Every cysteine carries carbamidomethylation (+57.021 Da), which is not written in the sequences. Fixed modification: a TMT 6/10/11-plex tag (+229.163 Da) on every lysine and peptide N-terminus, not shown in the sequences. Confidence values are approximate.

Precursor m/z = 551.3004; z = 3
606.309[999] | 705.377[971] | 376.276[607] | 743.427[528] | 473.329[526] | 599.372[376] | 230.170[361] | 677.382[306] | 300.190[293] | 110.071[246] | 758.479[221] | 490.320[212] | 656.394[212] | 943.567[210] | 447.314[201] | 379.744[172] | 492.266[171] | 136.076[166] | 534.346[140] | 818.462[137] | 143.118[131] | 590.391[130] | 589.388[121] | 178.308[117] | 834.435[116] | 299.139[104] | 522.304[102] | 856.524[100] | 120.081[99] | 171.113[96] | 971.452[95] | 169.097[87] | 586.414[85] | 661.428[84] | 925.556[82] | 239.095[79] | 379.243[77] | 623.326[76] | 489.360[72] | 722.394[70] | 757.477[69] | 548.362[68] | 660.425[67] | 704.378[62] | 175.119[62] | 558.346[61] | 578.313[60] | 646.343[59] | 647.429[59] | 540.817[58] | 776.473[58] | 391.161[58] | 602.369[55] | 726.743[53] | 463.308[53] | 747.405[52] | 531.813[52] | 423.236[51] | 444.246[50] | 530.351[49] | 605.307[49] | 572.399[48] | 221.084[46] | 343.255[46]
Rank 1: FDNVLS(-h2o)GCTAK
How sure: moderate
Other possibilities: FDNVLSGCT(-h2o)AK [very weak]
Localization is not certain.
Explained peaks (top candidate): immonium F (120.081), intact tag (230.170), y1 (376.276), y2 (447.314), b2 (492.266), y3-H2O (530.351), y3 (548.362), a3 (578.313), b3 (606.309), a4 (677.382), b4 (705.377), y5-H2O (747.405), b5 (818.462), y6 (834.435)

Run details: Organism(s): Arabidopsis thaliana. The sample: strain: Col-4; material: seedlings; genotype: wild type; medium: half-strength Murashige and Skoog, 1% sucrose, agar; fraction: 5. Protease used: trypsin. The instrument was Orbitrap Fusion Lumos, and the fragmentation method was HCD.